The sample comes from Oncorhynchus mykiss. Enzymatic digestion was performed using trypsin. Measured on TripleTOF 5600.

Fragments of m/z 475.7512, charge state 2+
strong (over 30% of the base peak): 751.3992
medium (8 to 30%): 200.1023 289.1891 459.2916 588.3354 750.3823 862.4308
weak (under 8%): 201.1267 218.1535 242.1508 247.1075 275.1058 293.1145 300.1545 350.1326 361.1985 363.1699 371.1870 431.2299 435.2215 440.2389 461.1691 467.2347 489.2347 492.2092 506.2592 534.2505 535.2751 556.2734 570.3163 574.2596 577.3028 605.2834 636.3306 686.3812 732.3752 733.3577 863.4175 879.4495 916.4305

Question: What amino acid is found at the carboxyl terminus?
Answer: Residue: lysine (K).

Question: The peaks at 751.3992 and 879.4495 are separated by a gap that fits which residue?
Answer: A gap of 128.0503 fits glutamine (Q), residue mass 128.0586.

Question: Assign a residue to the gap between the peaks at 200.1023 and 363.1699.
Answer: The spacing comes out at 163.0676. That corresponds to tyrosine (Y), residue mass 163.0633.

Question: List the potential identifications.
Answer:
1. AQYEGIAAK	confident

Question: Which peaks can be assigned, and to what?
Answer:
* 751.3992 = y7
* 200.1023 = b2
* 588.3354 = y6
* 862.4308 = y8-NH3
* 459.2916 = y5
* 289.1891 = y3
* 218.1535 = y2
* 350.1326 = internal YEG
* 431.2299 = y8-H2O²⁺
* 467.2347 = precursor-NH3²⁺
* 293.1145 = internal YE
* 363.1699 = b3
* 733.3577 = b7
* 570.3163 = y6-H2O
* 201.1267 = y2-NH3
* 300.1545 = internal EGI
* 440.2389 = y8²⁺
* 492.2092 = b4
* 242.1508 = internal GIA
* 879.4495 = y8